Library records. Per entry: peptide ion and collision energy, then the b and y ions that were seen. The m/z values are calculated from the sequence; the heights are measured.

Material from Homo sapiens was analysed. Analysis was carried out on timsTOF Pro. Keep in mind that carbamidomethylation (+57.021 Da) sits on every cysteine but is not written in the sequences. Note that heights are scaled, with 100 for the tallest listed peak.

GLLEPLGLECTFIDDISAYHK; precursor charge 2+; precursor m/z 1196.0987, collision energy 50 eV
• 284.172|52 y2
• 284.197|51 b3
• 413.239|60 b4
• 447.235|48 y3
• 510.292|52 b5
• 605.304|6 y5
• 623.376|72 b6
• 680.398|50 b7
• 718.388|26 y6
• 793.482|47 b8
• 833.415|50 y7
• 922.524|14 b9
• 948.442|7 y8
• 1061.526|100 y9
• 1183.603|30 b11
• 1208.595|36 y10
• 1309.642|54 y11
• 1330.671|23 b12
• 1469.673|47 y12

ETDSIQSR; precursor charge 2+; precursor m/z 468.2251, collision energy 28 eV
• 390.210|77 y3
• 503.294|75 y4
• 590.326|77 y5
• 705.353|100 y6
• 761.331|17 b7
• 806.400|34 y7

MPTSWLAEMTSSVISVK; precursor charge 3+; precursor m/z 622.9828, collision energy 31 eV
• 333.213|41 y3
• 446.297|21 y4
• 476.263|53 y9(2+)
• 540.784|100 y10(2+)
• 545.366|30 y5
• 632.398|28 y6
• 716.344|41 b6
• 719.430|27 y7
• 820.477|35 y8
• 916.423|33 b8
• 1047.464|11 b9
• 1080.561|33 y10

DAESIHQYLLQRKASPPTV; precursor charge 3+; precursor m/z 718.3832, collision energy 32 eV
• 350.205|56 y7(2+)
• 413.239|31 y4
• 571.309|31 y6
• 819.460|100 y14(2+)
• 876.002|93 y15(2+)
• 919.481|56 b16(2+)
• 919.518|58 y16(2+)
• 984.039|21 y17(2+)

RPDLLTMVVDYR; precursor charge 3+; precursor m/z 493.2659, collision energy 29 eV
• 338.182|100 y2
• 348.706|57 b6(2+)
• 369.188|50 b3
• 453.209|54 y3
• 482.272|59 b4
• 552.278|77 y4
• 595.356|67 b5
• 651.346|97 y5
• 652.339|62 b11(2+)
• 661.345|26 y11(2+)
• 696.404|67 b6
• 782.387|48 y6
• 827.444|68 b7
• 883.434|45 y7
• 926.513|48 b8

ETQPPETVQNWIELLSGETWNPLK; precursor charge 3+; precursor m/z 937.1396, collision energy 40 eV
• 359.156|94 b3
• 471.293|94 y4
• 572.803|100 y10(2+)
• 657.372|44 y5
• 682.304|70 b6
• 758.420|56 y6
• 882.420|99 b8
• 887.462|58 y7
• 944.484|91 y8
• 1010.479|44 b9
• 1031.516|70 y9
• 1124.522|60 b10
• 1144.600|23 y10
• 1226.131|9 y21(2+)
• 1310.601|90 b11
• 1552.728|23 b13

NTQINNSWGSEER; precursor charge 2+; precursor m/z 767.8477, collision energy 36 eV
• 304.162|43 y2
• 344.156|43 b3
• 433.204|75 y3
• 457.241|95 b4
• 520.236|59 y4
• 577.258|100 y5
• 685.326|88 b6
• 763.337|52 y6
• 850.369|93 y7
• 964.412|56 y8
• 1078.455|88 y9
• 1191.539|24 y10
• 1319.597|39 y11

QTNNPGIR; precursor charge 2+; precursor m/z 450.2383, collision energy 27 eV
• 288.203|30 y2
• 345.224|21 y3
• 442.277|100 y4
• 556.320|22 y5
• 670.363|17 y6
• 771.411|20 y7

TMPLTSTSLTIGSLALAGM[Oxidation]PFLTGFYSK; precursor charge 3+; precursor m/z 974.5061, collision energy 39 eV
• 330.148|65 b3
• 397.208|62 y3
• 530.279|43 y9(2+)
• 544.277|45 y4
• 544.280|43 b5
• 631.312|44 b6
• 702.346|41 y6
• 816.429|27 y15(2+)
• 819.392|38 b8
• 932.476|44 b9
• 1059.551|63 y9
• 1095.579|49 y21(2+)
• 1146.103|100 y22(2+)
• 1206.586|17 y10
• 1240.143|36 y24(2+)
• 1263.608|30 y11

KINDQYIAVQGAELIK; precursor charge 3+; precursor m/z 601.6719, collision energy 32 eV
• 260.197|73 y2
• 502.324|60 y4
• 599.315|66 b5
• 630.382|79 y6
• 758.441|74 y7
• 762.378|100 b6
• 857.509|32 y8
• 928.546|56 y9
• 946.499|48 b8

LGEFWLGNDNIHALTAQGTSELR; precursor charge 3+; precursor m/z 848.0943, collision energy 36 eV
• 447.224|69 b4
• 605.325|53 y5
• 633.303|37 b5
• 662.347|77 y6
• 734.354|100 b13(2+)
• 790.405|55 y7
• 803.409|78 b7
• 861.442|23 y8
• 870.437|70 y16(2+)
• 898.948|66 y17(2+)
• 955.490|41 y18(2+)
• 962.490|67 y9
• 1048.530|79 y19(2+)
• 1122.064|68 y20(2+)

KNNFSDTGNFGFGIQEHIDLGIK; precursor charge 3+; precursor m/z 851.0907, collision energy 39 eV
• 317.218|45 y3
• 398.240|59 y7(2+)
• 430.302|76 y4
• 489.717|73 b9(2+)
• 504.257|38 b4
• 526.790|50 y9(2+)
• 545.329|55 y5
• 563.252|60 b10(2+)
• 583.332|45 y10(2+)
• 591.289|37 b5
• 591.762|69 b11(2+)
• 611.843|99 y11(2+)
• 658.413|55 y6
• 665.297|76 b12(2+)
• 685.377|46 y12(2+)
• 693.807|47 b13(2+)
• 706.315|34 b6
• 713.888|89 y13(2+)
• 787.422|100 y14(2+)
• 795.472|42 y7
• 807.363|17 b7
• 844.444|52 y15(2+)
• 864.385|41 b8
• 872.954|69 y16(2+)
• 878.900|47 b16(2+)
• 923.478|44 y17(2+)
• 924.515|95 y8
• 978.428|45 b9
• 1024.508|45 y19(2+)
• 1052.573|73 y9
• 1061.485|59 b19(2+)
• 1098.042|44 y20(2+)
• 1125.496|46 b10
• 1146.538|80 b21(2+)
• 1165.658|48 y10
• 1182.517|76 b11
• 1203.080|53 b22(2+)
• 1212.085|52 y22(2+)
• 1222.679|27 y11
• 1329.586|22 b12
• 1386.607|15 b13
• 1426.769|22 y13
• 1499.691|23 b14

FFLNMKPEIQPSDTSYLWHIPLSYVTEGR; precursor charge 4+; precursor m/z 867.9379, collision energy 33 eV
• 232.140|33 y2
• 295.144|100 b2
• 522.271|48 b4
• 560.797|62 b9(2+)
• 561.299|41 y5
• 567.811|69 y10(2+)
• 624.826|60 b10(2+)
• 653.312|41 b5
• 673.352|61 b11(2+)
• 724.362|34 y6
• 729.380|41 y12(2+)
• 785.922|62 y13(2+)
• 811.394|40 y7
• 868.422|88 b15(2+)
• 961.494|24 y16(2+)
• 1007.502|25 b8
• 1019.007|63 y17(2+)
• 1021.531|52 y9
• 1062.523|29 y18(2+)
• 1111.050|56 y19(2+)
• 1120.586|5 b9
• 1134.615|31 y10
• 1175.079|88 y20(2+)
• 1231.621|16 y21(2+)
• 1248.645|21 b10
• 1344.669|60 y23(2+)
• 1345.697|43 b11

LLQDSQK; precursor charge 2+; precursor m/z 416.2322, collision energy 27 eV
• 362.203|34 y3
• 477.230|14 y4
• 557.293|31 b5
• 605.289|58 y5
• 685.352|33 b6
• 718.373|100 y6